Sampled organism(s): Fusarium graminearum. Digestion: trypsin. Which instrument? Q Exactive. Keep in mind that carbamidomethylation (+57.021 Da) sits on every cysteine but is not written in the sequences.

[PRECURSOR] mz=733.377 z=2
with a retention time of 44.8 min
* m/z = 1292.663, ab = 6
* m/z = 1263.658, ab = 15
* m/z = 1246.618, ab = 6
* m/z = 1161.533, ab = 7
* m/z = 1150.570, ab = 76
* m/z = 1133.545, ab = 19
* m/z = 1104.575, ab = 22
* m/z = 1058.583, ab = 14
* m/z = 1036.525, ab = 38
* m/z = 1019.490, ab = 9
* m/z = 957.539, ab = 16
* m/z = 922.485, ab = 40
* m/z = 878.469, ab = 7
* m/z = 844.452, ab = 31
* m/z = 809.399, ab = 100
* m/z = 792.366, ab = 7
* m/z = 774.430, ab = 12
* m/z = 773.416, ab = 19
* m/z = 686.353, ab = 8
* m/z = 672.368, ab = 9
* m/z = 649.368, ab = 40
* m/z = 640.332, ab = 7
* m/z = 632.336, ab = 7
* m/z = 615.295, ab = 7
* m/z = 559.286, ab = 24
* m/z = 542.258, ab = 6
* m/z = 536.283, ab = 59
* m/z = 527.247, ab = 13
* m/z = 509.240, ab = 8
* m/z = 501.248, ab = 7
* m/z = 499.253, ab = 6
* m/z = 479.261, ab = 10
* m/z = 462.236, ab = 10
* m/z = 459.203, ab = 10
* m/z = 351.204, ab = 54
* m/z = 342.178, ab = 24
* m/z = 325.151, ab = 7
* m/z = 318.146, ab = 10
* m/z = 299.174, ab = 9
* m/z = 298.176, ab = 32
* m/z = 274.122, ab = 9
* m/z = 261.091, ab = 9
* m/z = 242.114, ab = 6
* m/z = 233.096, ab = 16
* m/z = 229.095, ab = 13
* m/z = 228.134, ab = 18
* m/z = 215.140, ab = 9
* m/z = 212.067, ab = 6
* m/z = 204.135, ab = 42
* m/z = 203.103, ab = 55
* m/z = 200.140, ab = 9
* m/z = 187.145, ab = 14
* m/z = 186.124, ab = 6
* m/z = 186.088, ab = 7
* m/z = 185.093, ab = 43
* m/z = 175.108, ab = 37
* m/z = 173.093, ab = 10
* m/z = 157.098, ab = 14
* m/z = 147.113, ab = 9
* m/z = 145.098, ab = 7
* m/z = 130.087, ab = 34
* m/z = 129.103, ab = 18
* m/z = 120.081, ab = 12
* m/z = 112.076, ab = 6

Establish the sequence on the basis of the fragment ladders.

Precursor record: m/z 733.377 | charge 2+ | neutral mass 1464.739 Da.

y series (read from the C-terminus; start 19.018, water plus a proton):
y1 147.113: +128.095 = K
y2 204.135: +57.022 = G
y3 351.204: +147.069 = F
y4 479.261: +128.057 = Q
y5 536.283: +57.022 = G
y6 649.368: +113.085 = L/I
y7 809.399: +160.031 = C(+57.02)
y8 922.485: +113.086 = L/I
y9 1036.525: +114.040 = N
y10 1150.570: +114.045 = N
y11 1263.658: +113.088 = L/I
Taking the last y ion from MH+ leaves 202.09 = a gap (could be A + M, or T + T, in either order)

Putting the steps together: <202.09>LNNLCLGQFGK. This is not a full sequence. Leu and Ile weigh the same, so both are written L.

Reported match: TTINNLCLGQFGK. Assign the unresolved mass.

202.09 Da is TT, whose residues add up to 202.095.
Whole peptide: calculated 1464.739 Da, measured 1464.739.

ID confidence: 99%
Explained peaks: 120.081 = imm(F), 129.103 = y1-H2O, 130.087 = y1-NH3, 147.113 = y1, 175.108 = a2, 185.093 = b2-H2O, 186.088 = internal GQ, 186.124 = y2-H2O, 187.145 = internal TI-CO, 200.140 = internal IN-CO, 203.103 = b2, 204.135 = y2, 215.140 = internal TI, 228.134 = internal IN, 229.095 = internal NN, 274.122 = internal LC, 298.176 = b3-H2O, 299.174 = internal LGQ, 342.178 = internal INN, 351.204 = y3, 459.203 = internal CLGQ, 462.236 = y4-NH3, 479.261 = y4, 501.248 = internal NLCL, 527.247 = b5-NH3, 536.283 = y5, 632.336 = y11^2, 640.332 = b6-NH3, 649.368 = y6, 792.366 = y7-NH3, 809.399 = y7, 922.485 = y8, 1036.525 = y9, 1133.545 = y10-NH3, 1150.570 = y10, 1246.618 = y11-NH3, 1263.658 = y11